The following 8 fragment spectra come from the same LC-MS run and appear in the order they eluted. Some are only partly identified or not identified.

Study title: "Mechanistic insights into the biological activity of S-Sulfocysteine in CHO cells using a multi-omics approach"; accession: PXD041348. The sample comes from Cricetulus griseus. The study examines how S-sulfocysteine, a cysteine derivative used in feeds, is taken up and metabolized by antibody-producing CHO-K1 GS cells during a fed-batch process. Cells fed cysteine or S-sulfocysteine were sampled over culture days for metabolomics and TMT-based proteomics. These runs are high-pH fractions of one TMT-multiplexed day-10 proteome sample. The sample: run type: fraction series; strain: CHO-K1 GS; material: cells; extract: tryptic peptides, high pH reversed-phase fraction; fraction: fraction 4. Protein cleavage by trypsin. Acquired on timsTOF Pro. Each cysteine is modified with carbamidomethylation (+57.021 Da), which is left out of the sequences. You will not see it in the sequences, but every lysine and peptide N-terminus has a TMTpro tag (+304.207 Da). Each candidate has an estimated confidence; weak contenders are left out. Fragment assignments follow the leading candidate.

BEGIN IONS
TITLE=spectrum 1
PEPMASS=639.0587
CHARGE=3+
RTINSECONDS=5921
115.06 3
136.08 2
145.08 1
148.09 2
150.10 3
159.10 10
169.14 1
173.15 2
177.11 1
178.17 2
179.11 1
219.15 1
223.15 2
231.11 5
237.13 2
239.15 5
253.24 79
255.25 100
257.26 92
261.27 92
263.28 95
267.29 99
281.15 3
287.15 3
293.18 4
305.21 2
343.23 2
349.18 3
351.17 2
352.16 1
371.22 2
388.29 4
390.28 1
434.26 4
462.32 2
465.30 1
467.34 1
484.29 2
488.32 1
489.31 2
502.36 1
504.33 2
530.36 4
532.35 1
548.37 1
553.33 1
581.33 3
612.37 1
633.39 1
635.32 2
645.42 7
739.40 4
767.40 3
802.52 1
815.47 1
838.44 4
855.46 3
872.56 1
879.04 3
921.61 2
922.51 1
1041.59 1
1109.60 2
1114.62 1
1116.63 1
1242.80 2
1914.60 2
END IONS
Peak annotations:
y3	645.42
y2-H2O	530.36
a3	739.40
b4	838.44
b1	434.26
b2	581.33
b3	767.40
tag ion	305.21
y2	548.37
a2	553.33
Assignment: EFWAKPKP
Est. probability: 90%
Alternative assignments: none found
Mods: only the fixed ones | Matched intensity: 5% | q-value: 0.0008

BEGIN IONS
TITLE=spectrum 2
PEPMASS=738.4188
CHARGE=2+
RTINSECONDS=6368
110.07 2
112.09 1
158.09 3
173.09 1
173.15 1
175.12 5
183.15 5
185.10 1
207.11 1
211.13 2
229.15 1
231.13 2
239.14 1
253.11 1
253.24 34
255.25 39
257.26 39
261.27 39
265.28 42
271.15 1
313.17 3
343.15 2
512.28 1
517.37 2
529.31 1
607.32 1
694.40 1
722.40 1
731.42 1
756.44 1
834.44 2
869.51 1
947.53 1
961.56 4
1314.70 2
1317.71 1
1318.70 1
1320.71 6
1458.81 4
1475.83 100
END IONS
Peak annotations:
parent	1475.83
y1	175.12
y1-NH3	158.09
b5	834.44
b6	947.53
y8	869.51
y7	756.44
imm R-NH3	112.09
y5-NH3	512.28
y5	529.31
b3	607.32
Assignment: NGMLNISPIGR
Est. probability: 90%
Alternative assignments: none found
Mods: only the fixed ones | Matched intensity: 33% | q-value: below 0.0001

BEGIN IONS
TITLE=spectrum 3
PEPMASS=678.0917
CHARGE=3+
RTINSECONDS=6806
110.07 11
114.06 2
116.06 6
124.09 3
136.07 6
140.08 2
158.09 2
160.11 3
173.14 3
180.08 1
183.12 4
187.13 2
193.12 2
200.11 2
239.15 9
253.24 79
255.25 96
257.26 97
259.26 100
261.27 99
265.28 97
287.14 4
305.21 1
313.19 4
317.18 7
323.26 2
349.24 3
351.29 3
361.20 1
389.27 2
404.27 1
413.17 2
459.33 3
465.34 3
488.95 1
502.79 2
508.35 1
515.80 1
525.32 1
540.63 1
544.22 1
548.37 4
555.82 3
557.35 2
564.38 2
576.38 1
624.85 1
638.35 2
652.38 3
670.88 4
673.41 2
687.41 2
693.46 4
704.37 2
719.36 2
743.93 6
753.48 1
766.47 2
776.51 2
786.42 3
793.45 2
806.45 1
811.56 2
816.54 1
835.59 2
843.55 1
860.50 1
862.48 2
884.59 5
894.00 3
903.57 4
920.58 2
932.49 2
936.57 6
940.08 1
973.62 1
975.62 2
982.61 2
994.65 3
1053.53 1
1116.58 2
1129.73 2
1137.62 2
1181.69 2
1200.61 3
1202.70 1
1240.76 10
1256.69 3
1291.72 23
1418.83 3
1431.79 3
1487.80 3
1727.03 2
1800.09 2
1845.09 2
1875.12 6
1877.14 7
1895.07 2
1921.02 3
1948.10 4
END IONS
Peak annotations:
b5	1240.76
b2	884.59
y3	693.46
y5	920.58
tag ion	305.21
Assignment: KFIDQVIEK
Est. probability: 90%
Alternative assignments: none found
Mods: only the fixed ones | Matched intensity: 3% | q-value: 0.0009 | Source protein: Poly(A)-specific ribonuclease PARN (Parn, A0A9J7GF52) | Protein positions: 172-180

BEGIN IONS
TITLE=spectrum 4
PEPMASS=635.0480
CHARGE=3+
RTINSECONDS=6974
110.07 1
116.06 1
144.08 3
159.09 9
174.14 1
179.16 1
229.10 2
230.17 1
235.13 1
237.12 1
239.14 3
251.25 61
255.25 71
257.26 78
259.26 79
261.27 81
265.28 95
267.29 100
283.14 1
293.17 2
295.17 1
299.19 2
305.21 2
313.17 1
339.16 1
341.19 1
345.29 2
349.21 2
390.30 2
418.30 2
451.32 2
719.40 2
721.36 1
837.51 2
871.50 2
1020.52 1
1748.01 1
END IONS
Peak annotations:
imm W	159.09
b1	418.30
y1	451.32
tag ion	305.21
b3	719.40
a1	390.30
b5	1020.52
Assignment: LWDWDKK
Est. probability: 90%
Alternative assignments: none found
Mods: only the fixed ones | Matched intensity: 3% | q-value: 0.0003

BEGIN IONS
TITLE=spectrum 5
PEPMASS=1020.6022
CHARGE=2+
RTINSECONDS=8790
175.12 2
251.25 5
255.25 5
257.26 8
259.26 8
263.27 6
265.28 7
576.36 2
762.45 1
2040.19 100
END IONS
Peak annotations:
parent	2040.19
y1	175.12
b3	576.36
b4	762.45
Assignment: SLAWGPGLQATAVLPVR
Est. probability: 60%
Alternative assignments: none found

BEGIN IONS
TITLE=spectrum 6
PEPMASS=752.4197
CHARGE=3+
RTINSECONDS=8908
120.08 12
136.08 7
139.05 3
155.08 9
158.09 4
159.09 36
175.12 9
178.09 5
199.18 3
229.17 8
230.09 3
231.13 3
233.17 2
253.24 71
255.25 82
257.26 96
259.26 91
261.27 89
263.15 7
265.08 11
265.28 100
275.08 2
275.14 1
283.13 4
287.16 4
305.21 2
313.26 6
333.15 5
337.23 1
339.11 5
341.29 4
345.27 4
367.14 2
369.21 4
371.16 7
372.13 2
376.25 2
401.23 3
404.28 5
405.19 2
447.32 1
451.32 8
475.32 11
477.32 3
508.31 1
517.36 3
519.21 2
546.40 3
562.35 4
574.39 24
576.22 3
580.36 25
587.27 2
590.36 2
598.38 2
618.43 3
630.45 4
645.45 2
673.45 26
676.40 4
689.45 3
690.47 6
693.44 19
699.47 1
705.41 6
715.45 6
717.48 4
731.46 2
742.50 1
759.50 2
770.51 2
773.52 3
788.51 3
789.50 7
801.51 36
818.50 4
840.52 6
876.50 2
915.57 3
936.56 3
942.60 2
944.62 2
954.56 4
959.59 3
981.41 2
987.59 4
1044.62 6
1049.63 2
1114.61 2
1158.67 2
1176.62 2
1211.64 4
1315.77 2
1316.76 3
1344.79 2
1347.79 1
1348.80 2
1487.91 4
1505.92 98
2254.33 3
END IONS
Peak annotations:
b5	801.51
imm W	159.09
b4	673.45
y2	580.36
b3	574.39
y3	693.44
imm F	120.08
b2	475.32
y1	451.32
y4	840.52
b7	1044.62
y5	954.56
y7	1211.64
b6	987.59
y2-H2O	562.35
a5	773.52
a3	546.40
a6	959.59
b1	376.25
int PCNF	519.21
tag ion	305.21
int PCN	372.13
a2	447.32
Assignment: AVVVQWGPCNFLEK
Est. probability: 99%
Alternative assignments: none found
Mods: only the fixed ones | Matched intensity: 22% | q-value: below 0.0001

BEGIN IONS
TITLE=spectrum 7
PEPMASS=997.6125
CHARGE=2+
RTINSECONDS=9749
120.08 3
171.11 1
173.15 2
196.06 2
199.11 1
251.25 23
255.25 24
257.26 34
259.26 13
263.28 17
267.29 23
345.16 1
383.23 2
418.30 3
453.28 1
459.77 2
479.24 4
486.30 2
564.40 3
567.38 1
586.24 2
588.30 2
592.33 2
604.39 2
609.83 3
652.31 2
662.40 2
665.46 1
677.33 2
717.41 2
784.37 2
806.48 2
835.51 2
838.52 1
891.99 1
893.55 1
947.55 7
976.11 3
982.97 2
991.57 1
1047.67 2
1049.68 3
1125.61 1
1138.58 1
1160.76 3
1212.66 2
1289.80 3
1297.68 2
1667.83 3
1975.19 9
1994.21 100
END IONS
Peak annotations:
b5	947.55
b1	418.30
y8	1160.76
y9	1289.80
y2	564.40
b2	604.39
y7	1047.67
y3	665.46
Assignment: LWTEIPTAITIK
Est. probability: 90%
Alternative assignments: none found
Mods: only the fixed ones | Matched intensity: 7% | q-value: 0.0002

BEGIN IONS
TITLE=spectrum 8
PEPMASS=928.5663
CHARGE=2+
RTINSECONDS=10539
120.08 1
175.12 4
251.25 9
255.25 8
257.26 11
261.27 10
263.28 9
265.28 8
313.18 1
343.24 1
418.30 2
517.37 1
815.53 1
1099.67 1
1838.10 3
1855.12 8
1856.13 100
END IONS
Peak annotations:
parent	1856.13
y1	175.12
b1	418.30
b2	517.37
b5	815.53
b8	1099.67
Assignment: IVQVALNGLENILR
Est. probability: 90%
Alternative assignments: none found
Mods: only the fixed ones | Matched intensity: 61% | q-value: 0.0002